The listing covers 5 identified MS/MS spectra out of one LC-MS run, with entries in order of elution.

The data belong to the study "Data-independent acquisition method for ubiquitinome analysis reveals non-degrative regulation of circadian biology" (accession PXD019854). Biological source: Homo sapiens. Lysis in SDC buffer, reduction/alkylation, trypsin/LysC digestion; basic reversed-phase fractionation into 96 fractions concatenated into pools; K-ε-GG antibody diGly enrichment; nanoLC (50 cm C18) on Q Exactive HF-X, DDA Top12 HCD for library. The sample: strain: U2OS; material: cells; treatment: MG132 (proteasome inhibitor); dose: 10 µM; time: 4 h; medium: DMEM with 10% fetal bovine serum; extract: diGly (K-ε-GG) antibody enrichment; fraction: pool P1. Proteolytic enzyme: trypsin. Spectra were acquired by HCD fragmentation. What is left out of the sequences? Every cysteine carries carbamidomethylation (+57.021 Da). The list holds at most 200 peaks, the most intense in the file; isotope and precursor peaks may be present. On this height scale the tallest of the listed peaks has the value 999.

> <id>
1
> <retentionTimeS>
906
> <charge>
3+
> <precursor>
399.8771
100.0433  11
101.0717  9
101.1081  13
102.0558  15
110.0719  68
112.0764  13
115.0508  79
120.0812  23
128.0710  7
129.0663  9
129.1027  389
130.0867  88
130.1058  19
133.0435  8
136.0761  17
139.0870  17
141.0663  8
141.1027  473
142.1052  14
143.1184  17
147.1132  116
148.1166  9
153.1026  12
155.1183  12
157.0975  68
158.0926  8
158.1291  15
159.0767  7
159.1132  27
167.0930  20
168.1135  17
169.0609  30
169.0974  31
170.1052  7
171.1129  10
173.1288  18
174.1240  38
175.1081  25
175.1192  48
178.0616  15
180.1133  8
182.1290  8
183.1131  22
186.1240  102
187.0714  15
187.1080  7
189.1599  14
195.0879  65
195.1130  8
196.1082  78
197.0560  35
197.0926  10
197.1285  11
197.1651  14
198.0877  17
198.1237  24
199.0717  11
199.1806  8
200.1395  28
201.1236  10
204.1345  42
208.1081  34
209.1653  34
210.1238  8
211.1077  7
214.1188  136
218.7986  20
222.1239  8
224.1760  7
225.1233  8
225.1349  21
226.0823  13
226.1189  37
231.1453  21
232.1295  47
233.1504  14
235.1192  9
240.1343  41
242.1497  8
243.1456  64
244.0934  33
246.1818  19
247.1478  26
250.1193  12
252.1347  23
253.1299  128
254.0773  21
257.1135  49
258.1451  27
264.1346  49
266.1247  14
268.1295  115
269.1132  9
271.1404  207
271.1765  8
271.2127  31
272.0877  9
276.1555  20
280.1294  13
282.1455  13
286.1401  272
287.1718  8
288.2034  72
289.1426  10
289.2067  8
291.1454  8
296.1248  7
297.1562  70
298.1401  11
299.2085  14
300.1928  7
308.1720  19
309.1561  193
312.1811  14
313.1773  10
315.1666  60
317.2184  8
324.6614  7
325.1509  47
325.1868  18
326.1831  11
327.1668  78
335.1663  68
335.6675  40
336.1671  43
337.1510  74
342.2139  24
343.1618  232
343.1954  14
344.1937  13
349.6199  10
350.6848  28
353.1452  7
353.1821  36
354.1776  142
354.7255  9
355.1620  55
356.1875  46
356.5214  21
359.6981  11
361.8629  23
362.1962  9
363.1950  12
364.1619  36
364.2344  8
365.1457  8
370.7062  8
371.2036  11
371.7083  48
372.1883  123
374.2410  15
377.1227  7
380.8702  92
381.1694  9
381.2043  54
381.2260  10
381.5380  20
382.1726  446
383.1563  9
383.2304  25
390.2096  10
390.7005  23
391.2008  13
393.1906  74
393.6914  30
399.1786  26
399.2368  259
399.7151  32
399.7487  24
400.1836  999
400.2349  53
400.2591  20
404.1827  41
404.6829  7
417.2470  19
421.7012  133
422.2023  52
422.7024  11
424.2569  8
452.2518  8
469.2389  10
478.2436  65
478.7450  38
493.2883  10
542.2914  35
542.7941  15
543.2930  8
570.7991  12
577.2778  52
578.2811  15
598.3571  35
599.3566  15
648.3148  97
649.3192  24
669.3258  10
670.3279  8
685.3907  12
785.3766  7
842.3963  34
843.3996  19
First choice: K[GG]IGHACELR, highly likely
Calculated mass: 1196.6084 Da
Intensity explained: 14%
Cleavages seen: 8 of 8
From protein: Serine/threonine-protein kinase 17B (STK17B, O94768)
Residues whose order the peaks leave open: none
Assigned peaks: 102.0558 [imm(E)], 110.0719 [imm(H)], 133.0435 [imm(C(cam))], 158.0926 [y1-NH3], 170.1052 [b2-NH3^2], 175.1192 [y1], 198.1237 [b3-H2O^2], 271.1765 [y2-NH3], 288.2034 [y2], 289.1426 [y4^2], 289.2067 [y2 isotope], 324.6614 [y5^2], 393.1906 [y6^2], 393.6914 [y6^2 isotope], 399.2368 [y3-H2O], 417.2470 [y3], 421.7012 [y7^2], 422.2023 [y7^2 isotope], 422.7024 [y7^2 2nd isotope], 469.2389 [y8-H2O^2], 478.2436 [y8^2], 478.7450 [y8^2 isotope], 577.2778 [y4], 578.2811 [y4 isotope], 648.3148 [y5], 649.3192 [y5 isotope], 785.3766 [y6], 842.3963 [y7], 843.3996 [y7 isotope]

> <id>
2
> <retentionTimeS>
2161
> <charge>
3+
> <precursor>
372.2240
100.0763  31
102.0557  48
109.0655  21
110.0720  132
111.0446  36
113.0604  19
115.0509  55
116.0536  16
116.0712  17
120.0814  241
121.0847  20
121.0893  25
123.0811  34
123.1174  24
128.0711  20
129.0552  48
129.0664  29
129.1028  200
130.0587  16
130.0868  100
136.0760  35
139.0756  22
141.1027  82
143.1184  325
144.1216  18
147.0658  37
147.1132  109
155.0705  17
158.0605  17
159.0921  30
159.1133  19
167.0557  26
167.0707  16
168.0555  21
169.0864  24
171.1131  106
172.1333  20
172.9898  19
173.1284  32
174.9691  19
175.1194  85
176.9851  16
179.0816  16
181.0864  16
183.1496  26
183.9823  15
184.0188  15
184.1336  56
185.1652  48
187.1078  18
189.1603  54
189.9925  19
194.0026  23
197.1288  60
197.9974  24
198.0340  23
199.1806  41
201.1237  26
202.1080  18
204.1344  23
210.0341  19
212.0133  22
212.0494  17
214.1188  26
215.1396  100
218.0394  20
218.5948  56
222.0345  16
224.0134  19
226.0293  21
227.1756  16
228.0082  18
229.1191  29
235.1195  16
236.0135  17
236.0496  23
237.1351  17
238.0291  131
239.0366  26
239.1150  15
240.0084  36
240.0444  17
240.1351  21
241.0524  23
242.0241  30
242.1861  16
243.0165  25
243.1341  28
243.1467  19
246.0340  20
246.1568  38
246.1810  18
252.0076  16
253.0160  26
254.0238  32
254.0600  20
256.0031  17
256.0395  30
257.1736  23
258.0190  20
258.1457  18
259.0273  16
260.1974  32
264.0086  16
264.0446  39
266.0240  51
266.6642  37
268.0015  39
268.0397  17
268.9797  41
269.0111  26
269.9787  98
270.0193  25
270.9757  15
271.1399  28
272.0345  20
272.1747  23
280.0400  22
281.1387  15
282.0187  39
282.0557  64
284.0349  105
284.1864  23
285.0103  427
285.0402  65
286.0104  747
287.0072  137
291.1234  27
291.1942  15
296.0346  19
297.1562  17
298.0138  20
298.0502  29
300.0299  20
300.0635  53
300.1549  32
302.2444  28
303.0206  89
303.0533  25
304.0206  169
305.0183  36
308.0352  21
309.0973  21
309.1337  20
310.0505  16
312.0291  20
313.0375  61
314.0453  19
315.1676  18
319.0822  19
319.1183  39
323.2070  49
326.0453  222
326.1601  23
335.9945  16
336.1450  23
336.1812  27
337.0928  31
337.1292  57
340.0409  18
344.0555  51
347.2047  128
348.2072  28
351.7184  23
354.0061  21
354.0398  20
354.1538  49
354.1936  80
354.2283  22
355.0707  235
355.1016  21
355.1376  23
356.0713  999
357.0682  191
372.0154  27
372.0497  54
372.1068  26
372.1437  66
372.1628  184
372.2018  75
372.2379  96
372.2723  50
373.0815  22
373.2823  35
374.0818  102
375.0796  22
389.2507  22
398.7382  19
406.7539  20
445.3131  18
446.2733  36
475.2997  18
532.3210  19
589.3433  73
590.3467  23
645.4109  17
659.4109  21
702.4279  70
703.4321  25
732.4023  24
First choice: AVEILK[GG]TAR, highly likely
Calculated mass: 1113.6506 Da
Intensity explained: 10%
Cleavages seen: 7 of 8
From protein: PDZ domain-containing protein 11 (PDZD11, Q5EBL8)
Residues whose order the peaks leave open: A1-V2
Assigned peaks: 102.0557 [imm(E)], 143.1184 [a2], 144.1216 [a2 isotope], 171.1131 [b2], 175.1194 [y1], 246.1568 [y2], 300.1549 [b3], 347.2047 [y3], 348.2072 [y3 isotope], 351.7184 [y5^2], 589.3433 [y4], 590.3467 [y4 isotope], 702.4279 [y5], 703.4321 [y5 isotope]

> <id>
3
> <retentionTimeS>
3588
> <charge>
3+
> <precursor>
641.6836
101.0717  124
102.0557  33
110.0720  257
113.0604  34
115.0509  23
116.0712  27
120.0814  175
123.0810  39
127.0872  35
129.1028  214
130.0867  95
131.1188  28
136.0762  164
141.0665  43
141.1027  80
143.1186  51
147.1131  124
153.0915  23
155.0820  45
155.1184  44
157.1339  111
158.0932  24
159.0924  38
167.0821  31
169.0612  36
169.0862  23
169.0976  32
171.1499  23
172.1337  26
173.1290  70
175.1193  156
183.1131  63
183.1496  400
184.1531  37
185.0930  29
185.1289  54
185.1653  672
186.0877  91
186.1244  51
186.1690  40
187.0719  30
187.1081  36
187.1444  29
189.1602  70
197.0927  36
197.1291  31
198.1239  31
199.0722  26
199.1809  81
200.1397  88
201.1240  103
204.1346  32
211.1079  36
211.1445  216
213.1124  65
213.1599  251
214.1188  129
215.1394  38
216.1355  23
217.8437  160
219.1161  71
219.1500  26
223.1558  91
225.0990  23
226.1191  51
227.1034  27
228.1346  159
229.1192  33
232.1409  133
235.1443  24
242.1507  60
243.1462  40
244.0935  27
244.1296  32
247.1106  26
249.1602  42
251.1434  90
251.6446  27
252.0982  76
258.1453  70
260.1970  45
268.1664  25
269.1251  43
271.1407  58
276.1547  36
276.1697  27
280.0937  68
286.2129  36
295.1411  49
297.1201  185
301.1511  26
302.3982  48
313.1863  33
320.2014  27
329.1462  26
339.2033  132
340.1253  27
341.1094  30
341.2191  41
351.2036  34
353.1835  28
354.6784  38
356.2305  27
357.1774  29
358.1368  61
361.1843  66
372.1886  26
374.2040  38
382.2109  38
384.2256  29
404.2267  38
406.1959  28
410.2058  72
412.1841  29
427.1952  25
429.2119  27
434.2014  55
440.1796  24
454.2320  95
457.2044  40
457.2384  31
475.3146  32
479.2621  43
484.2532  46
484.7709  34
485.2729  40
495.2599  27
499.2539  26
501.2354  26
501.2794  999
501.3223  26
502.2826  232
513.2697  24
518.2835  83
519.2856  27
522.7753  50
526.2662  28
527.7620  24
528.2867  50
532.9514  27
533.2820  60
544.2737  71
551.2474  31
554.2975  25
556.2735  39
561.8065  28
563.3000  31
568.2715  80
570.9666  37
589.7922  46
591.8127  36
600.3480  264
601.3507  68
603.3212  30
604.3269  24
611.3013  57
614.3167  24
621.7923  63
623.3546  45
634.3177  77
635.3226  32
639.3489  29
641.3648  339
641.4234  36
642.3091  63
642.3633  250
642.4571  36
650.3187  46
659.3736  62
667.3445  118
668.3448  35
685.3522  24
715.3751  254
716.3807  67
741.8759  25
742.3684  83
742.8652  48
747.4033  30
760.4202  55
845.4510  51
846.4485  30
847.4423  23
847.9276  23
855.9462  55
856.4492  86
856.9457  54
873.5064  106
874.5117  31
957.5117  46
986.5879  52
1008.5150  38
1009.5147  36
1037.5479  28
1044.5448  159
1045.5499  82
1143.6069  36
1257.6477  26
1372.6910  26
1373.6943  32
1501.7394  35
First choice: VLPIQDNVSK[GG]DVPQTR, almost certain
Calculated mass: 1922.0221 Da
Intensity explained: 37%
Cleavages seen: 12 of 15
From protein: Protein FAM114A2 (FAM114A2, Q9NRY5)
Residues whose order the peaks leave open: V1-L2, P3-Q5
Assigned peaks: 101.0717 [imm(Q)], 158.0932 [y1-NH3], 175.1193 [y1], 185.1653 [a2], 186.1690 [a2 isotope], 213.1599 [b2], 251.1434 [y4^2], 251.6446 [y4^2 isotope], 276.1697 [y2], 301.1511 [internal NVS], 329.1462 [internal DNV], 339.2033 [internal PIQ], 357.1774 [internal IQD], 358.1368 [internal QDN], 404.2267 [y3], 454.2320 [internal PIQD], 457.2044 [internal QDNV], 457.2384 [internal K[GG]DV], 479.2621 [y7^2], 484.2532 [y4-NH3], 501.2794 [y4], 502.2826 [y4 isotope], 522.7753 [y8^2], 544.2737 [internal VSK[GG]D], 554.2975 [internal K[GG]DVP], 563.3000 [y9-H2O^2], 568.2715 [internal PIQDN], 570.9666 [y14^3], 600.3480 [y5], 601.3507 [y5 isotope], 667.3445 [internal PIQDNV], 668.3448 [internal PIQDNV isotope], 715.3751 [y6], 716.3807 [y6 isotope], 741.8759 [y12-H2O^2], 742.3684 [y12-NH3^2], 742.8652 [y12-NH3^2 isotope], 855.9462 [y14^2], 856.4492 [y14^2 isotope], 856.9457 [y14^2 2nd isotope], 957.5117 [y7], 1044.5448 [y8], 1045.5499 [y8 isotope], 1143.6069 [y9], 1257.6477 [y10], 1372.6910 [y11], 1373.6943 [y11 isotope]

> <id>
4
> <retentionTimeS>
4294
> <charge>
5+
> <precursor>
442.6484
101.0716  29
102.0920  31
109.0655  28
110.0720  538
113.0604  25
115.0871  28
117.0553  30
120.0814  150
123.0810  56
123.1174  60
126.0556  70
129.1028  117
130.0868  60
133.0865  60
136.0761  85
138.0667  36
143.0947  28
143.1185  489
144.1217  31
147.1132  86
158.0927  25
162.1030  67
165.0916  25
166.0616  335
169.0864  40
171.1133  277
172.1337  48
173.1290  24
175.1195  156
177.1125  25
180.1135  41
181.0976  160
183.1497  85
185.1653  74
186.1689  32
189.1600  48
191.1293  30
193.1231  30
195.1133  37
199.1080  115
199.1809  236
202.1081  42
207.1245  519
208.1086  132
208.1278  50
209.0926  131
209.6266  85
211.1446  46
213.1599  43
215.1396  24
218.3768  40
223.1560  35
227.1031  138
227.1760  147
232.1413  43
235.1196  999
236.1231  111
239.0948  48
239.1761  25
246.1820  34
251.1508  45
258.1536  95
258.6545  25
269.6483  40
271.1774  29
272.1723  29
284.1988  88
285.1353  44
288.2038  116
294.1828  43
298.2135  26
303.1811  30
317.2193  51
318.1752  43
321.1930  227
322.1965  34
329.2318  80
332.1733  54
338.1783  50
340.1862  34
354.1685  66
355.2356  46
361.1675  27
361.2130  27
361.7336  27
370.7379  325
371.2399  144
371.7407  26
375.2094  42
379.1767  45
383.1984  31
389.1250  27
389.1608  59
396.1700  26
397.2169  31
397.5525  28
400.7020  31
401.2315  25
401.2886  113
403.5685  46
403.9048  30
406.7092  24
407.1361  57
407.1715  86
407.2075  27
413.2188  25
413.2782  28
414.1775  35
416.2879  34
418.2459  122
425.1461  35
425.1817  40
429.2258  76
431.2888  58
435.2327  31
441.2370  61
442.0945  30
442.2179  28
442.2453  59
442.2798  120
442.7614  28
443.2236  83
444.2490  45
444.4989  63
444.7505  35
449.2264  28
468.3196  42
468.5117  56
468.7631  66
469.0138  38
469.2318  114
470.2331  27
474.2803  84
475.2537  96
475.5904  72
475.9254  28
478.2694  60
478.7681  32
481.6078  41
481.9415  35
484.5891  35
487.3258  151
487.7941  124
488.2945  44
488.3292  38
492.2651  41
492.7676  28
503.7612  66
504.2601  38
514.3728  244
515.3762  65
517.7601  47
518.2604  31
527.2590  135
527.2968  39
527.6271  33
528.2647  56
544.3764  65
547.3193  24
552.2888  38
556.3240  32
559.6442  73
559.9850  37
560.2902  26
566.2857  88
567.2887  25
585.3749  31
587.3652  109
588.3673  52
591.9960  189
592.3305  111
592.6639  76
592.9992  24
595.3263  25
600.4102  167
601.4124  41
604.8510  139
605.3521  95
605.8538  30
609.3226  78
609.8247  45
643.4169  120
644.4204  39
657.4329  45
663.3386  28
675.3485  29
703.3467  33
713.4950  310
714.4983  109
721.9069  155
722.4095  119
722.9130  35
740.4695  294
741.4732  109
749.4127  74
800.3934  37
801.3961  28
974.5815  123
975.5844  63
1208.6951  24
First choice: QPLPPPHPHPHPHPELLLR, almost certain
Calculated mass: 2208.2069 Da
Intensity explained: 35%
Cleavages seen: 13 of 18
From protein: Forkhead box protein D2 (FOXD2, O60548)
Residues whose order the peaks leave open: Q1-P4, P8-H9, P12-H13
Assigned peaks: 101.0716 [a1], 110.0720 [imm(H)], 158.0927 [y1-NH3], 175.1195 [y1], 208.1086 [b2-H2O], 209.0926 [b2-NH3], 271.1774 [y2-NH3], 288.2038 [y2], 321.1930 [b3-H2O], 322.1965 [b3-H2O isotope], 332.1733 [internal PPH], 340.1862 [internal PEL], 361.7336 [y6-H2O^2], 370.7379 [y6^2], 371.2399 [y6^2 isotope], 371.7407 [y6^2 2nd isotope], 375.2094 [b7-H2O^2], 401.2886 [y3], 403.5685 [y10^3], 403.9048 [y10^3 isotope], 418.2459 [b4-H2O], 429.2258 [internal PPPH], 469.2318 [internal PHPH], 470.2331 [internal PHPH isotope], 481.6078 [y12^3], 481.9415 [y12^3 isotope], 487.7941 [y8^2], 488.2945 [y8^2 isotope], 492.2651 [b9-H2O^2], 492.7676 [b9-H2O^2 isotope], 514.3728 [y4], 515.3762 [y4 isotope], 527.2968 [y13^3], 527.6271 [y13^3 isotope], 547.3193 [y9-H2O^2], 556.3240 [y9^2], 559.6442 [y14^3], 566.2857 [internal PPHPH], 567.2887 [internal PPHPH isotope], 591.9960 [y15^3], 592.3305 [y15^3 isotope], 592.6639 [y15^3 2nd isotope], 592.9992 [y15^3 3rd isotope], 604.8510 [y10^2], 605.3521 [y10^2 isotope], 605.8538 [y10^2 2nd isotope], 609.3226 [b11-H2O^2], 609.8247 [b11-H2O^2 isotope], 643.4169 [y5], 644.4204 [y5 isotope], 663.3386 [internal PPPHPH], 703.3467 [internal PHPHPH], 721.9069 [y12^2], 722.4095 [y12^2 isotope], 722.9130 [y12^2 2nd isotope], 740.4695 [y6], 741.4732 [y6 isotope], 749.4127 [b7-H2O], 974.5815 [y8], 975.5844 [y8 isotope], 1208.6951 [y10]

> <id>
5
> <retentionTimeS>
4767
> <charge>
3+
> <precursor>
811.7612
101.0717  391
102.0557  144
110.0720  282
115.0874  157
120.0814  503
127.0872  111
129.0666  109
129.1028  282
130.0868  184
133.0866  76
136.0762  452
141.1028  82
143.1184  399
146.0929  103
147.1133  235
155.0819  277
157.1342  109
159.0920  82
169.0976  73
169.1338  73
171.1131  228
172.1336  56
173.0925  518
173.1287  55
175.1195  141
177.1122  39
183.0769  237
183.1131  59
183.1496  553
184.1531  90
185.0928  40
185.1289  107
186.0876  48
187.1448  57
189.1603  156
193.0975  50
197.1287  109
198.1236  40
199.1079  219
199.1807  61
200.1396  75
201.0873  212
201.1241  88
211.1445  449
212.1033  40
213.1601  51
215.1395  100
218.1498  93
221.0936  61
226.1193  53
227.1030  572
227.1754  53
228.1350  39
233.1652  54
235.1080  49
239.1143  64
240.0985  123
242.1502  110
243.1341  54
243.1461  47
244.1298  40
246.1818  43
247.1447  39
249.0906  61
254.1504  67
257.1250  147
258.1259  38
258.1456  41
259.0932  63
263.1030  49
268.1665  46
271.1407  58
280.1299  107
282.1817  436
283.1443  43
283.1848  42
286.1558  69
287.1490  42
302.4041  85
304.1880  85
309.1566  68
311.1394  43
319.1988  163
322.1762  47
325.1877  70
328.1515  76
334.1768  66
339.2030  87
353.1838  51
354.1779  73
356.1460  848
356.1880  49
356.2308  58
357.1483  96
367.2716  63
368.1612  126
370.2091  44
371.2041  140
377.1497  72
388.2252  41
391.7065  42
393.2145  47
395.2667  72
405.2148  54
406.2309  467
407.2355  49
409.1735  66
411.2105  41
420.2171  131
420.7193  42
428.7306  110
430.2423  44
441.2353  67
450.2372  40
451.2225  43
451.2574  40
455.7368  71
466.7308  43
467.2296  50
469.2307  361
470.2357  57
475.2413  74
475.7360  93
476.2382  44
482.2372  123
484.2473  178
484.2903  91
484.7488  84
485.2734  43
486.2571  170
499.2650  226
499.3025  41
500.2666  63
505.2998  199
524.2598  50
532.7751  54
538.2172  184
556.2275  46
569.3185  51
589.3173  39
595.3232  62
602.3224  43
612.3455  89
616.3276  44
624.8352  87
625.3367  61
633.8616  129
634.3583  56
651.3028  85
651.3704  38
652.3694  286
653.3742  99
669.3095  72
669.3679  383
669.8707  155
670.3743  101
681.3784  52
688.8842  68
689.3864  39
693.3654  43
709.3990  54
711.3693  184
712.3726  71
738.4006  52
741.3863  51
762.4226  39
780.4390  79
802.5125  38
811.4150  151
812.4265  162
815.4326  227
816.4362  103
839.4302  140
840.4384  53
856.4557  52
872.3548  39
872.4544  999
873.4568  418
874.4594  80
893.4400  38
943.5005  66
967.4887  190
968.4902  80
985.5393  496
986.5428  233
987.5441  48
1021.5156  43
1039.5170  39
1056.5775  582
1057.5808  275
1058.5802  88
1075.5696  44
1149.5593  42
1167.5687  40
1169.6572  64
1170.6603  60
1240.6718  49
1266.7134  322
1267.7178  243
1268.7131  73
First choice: EAPEELK[GG]QQPLALGYFVSTAK, almost certain
Calculated mass: 2432.2587 Da
Intensity explained: 53%
Cleavages seen: 16 of 20
From protein: Mediator of RNA polymerase II transcription subunit 13-like (MED13L, Q71F56)
Residues whose order the peaks leave open: E1-A2, P3-E5, K7-Q8
Assigned peaks: 101.0717 [imm(Q)], 102.0557 [a1], 120.0814 [imm(F)], 129.1028 [y1-H2O], 130.0868 [y1-NH3], 136.0762 [imm(Y)], 147.1133 [y1], 173.0925 [a2], 183.0769 [b2-H2O], 200.1396 [y2-H2O], 201.0873 [b2], 201.1241 [y2-NH3], 218.1498 [y2], 242.1502 [internal ALG], 280.1299 [b3-H2O], 282.1817 [internal PLA], 283.1848 [internal PLA isotope], 319.1988 [y3], 334.1768 [internal LGY], 339.2030 [internal QPL], 354.1779 [internal QQP], 356.1460 [internal PEE], 357.1483 [internal PEE isotope], 368.1612 [internal GYF], 395.2667 [internal PLAL], 405.2148 [internal ALGY], 406.2309 [y4], 407.2355 [y4 isotope], 409.1735 [b4-H2O], 467.2296 [internal GYFV], 469.2307 [internal PEEL], 470.2357 [internal PEEL isotope], 484.2903 [internal LK[GG]Q], 485.2734 [internal ELK[GG]], 499.2650 [internal K[GG]QQ], 500.2666 [internal K[GG]QQ isotope], 505.2998 [y5], 538.2172 [b5-H2O], 556.2275 [b5], 612.3455 [internal LK[GG]QQ], 633.8616 [y12^2], 634.3583 [y12^2 isotope], 651.3028 [b6-H2O], 652.3694 [y6], 653.3742 [y6 isotope], 669.3095 [b6], 688.8842 [y13-H2O^2], 689.3864 [y13-H2O^2 isotope], 711.3693 [internal PEELK[GG]], 712.3726 [internal PEELK[GG] isotope], 815.4326 [y7], 816.4362 [y7 isotope], 839.4302 [internal PEELK[GG]Q], 840.4384 [internal PEELK[GG]Q isotope], 872.4544 [y8], 873.4568 [y8 isotope], 874.4594 [y8 2nd isotope], 893.4400 [b7-H2O], 985.5393 [y9], 986.5428 [y9 isotope], 987.5441 [y9 2nd isotope], 1039.5170 [b8], 1056.5775 [y10], 1057.5808 [y10 isotope], 1058.5802 [y10 2nd isotope], 1149.5593 [b9-H2O], 1167.5687 [b9], 1169.6572 [y11], 1170.6603 [y11 isotope], 1266.7134 [y12], 1267.7178 [y12 isotope], 1268.7131 [y12 2nd isotope]